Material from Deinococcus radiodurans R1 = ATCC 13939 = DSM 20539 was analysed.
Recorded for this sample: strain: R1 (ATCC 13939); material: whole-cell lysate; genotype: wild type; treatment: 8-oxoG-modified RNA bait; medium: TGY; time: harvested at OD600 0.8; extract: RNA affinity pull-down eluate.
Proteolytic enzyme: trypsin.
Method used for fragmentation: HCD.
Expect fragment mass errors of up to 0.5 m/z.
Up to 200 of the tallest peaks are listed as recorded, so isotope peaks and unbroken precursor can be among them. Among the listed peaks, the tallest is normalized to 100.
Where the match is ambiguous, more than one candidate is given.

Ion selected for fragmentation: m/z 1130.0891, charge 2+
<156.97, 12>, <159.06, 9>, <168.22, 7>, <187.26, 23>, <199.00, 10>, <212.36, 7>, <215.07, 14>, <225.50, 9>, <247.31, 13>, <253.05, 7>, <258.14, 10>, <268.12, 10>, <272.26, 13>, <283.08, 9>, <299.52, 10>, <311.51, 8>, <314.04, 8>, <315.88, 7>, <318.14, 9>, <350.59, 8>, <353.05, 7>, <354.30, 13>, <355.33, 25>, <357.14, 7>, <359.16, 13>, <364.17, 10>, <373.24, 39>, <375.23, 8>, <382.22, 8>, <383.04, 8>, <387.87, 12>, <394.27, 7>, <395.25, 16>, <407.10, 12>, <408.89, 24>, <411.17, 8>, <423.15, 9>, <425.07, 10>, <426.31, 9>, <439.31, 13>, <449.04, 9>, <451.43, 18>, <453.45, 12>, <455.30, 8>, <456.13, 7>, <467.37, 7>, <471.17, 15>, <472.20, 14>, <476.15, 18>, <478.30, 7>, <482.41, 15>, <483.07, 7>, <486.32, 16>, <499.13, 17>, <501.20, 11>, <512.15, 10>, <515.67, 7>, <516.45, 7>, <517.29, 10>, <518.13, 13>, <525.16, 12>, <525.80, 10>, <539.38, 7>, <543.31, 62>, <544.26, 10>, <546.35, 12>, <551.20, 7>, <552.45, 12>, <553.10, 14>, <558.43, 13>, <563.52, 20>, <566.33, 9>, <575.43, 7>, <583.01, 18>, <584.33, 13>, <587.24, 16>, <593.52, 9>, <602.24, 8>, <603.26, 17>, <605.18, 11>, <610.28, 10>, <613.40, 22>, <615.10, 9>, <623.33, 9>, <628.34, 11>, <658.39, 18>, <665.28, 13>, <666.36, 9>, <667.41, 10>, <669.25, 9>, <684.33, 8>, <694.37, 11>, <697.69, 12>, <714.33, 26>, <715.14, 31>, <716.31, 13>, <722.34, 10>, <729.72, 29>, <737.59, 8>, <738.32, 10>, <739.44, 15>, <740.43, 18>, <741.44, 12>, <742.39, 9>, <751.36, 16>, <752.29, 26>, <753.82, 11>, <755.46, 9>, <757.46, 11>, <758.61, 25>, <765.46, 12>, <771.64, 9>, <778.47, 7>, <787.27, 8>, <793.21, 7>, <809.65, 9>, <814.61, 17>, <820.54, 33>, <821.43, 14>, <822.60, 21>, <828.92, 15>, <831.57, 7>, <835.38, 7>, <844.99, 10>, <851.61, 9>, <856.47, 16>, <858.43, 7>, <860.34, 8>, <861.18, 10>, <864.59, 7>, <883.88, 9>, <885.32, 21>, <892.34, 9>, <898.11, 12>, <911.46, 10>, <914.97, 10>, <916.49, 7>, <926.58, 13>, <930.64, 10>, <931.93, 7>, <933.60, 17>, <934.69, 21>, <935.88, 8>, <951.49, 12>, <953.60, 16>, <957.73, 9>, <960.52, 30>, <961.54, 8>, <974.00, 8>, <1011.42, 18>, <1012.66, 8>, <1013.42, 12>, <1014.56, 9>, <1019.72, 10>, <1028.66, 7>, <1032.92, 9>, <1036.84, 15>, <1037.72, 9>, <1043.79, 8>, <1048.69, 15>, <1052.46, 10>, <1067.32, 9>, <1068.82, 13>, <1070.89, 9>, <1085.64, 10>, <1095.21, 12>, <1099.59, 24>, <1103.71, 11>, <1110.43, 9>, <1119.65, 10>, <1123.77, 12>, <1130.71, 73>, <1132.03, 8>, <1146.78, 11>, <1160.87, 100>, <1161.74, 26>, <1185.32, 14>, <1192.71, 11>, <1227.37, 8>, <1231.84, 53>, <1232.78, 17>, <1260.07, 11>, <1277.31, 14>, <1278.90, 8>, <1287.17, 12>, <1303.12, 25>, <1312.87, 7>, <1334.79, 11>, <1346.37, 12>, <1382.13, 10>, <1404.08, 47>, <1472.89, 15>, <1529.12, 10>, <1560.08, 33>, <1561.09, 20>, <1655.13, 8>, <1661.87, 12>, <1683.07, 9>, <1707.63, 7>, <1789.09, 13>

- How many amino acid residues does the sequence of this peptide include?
  Residue count: 24.

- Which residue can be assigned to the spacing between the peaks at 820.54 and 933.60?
  The difference is 113.06, which corresponds to leucine or isoleucine (L/I), residue mass 113.08.

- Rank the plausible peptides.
  DVSAVDLGVTAAGAVLSGVSDEVK
Certainty: 99%

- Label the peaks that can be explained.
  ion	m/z
a2	187.26
b4-H2O	355.33
b4	373.24
y3	375.23
y16^2	752.29
b8	757.46
y8	820.54
y8+i	821.43
b9	856.47
y9	933.60
b10	957.73
b11	1028.66
y10	1032.92
y11	1103.71
y12	1160.87
y12+i	1161.74
y13	1231.84
y13+i	1232.78
y15	1404.08
y17	1560.08
y17+i	1561.09
b19	1683.07